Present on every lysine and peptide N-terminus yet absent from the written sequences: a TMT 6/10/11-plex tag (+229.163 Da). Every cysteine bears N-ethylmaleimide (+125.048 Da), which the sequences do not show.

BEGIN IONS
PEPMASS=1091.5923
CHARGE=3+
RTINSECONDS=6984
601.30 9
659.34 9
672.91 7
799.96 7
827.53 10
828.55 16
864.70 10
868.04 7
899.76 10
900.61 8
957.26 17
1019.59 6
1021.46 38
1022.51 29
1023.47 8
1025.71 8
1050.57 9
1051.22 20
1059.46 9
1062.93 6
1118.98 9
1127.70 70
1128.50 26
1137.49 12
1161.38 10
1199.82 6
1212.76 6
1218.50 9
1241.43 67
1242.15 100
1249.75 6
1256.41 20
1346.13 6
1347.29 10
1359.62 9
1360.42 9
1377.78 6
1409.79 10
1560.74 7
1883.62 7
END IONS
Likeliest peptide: VVTPLSPPTNLHLEAN[+0.9840]PDTGVLTVSWER
Est. probability: 0.15
Other candidates: VVTPLSPPTNLHLEANPDTGVLTVSWER with an M+1 precursor - 0.10; VVTPLSPPTNLHLEANPDTGVLTVSWER[+0.9840] - 0.10
Peaks accounted for for the leading candidate: {"864.70": "b14^2+", "1359.62": "y12", "659.34": "y5-17", "1360.42": "y12 iso1", "799.96": "b13^2+", "1019.59": "y18^2+"}

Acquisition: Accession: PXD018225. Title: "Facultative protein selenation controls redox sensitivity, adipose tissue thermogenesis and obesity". Organism: Mus musculus. The protease here was trypsin. Acquisition: CID on LTQ Orbitrap Velos. Fragment masses are of low resolution, good to about 0.5 m/z.